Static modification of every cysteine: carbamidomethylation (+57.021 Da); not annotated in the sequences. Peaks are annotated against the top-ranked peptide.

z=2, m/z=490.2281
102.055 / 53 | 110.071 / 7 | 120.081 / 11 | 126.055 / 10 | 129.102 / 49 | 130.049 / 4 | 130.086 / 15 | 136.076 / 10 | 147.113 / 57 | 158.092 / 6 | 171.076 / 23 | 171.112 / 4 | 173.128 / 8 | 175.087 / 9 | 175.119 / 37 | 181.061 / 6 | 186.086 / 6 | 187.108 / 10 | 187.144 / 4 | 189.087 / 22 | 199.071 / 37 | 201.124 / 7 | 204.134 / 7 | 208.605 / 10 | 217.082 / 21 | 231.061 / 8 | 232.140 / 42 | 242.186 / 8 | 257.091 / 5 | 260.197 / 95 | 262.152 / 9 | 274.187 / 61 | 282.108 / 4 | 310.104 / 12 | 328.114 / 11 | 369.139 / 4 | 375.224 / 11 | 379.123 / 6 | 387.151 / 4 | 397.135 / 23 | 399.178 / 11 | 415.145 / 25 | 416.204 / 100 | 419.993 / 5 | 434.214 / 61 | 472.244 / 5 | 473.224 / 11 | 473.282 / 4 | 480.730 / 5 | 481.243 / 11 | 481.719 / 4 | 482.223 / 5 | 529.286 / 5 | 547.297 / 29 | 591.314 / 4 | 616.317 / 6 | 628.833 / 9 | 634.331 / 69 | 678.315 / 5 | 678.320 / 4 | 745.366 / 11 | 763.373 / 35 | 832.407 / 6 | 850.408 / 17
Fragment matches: 175.119 -> y1 +R; 232.140 -> y2 +G; 434.214 -> y3 +W[Oxidation]; 547.297 -> y4 +L; 634.331 -> y5 +S; 763.373 -> y6 +E; 850.408 -> y7 +S; 217.082 -> b2 +ES; 158.092 -> y1-NH3; 416.204 -> y3-H2O; 529.286 -> y4-H2O; 616.317 -> y5-H2O; 745.366 -> y6-H2O; 199.071 -> b2-H2O; 328.114 -> b3-H2O; 415.145 -> b4-H2O; 102.055 -> a1; 189.087 -> a2; 481.719 -> p-NH3++; 173.128 -> internal SL-CO; 201.124 -> internal SL; 482.223 -> p-NH3++ isotope
Ranking:
#1 ESESLW[Oxidation]GR - probable, 90%
Modified residues: oxidation on W6; Formula: C41H62N12O16; Precursor mass error: +1.0 ppm; Bonds covered: 7 of 7; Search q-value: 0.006

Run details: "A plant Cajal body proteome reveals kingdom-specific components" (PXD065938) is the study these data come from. The sample originates from Nicotiana benthamiana. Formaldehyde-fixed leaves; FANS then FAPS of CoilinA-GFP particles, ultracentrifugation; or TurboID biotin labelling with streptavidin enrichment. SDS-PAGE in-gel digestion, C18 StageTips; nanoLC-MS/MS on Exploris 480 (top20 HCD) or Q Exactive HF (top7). Sample details: material: leaf nuclear fractions and isolated Cajal bodies; extract: fluorescence-activated sorted nuclei and particles, crosslink reversed; method: label-free, Orbitrap Exploris 480, top20 HCD; pooled peak list. Proteolytic enzyme: trypsin. Multiply charged fragments may be listed at their singly charged m/z, since the data were charge-deconvoluted.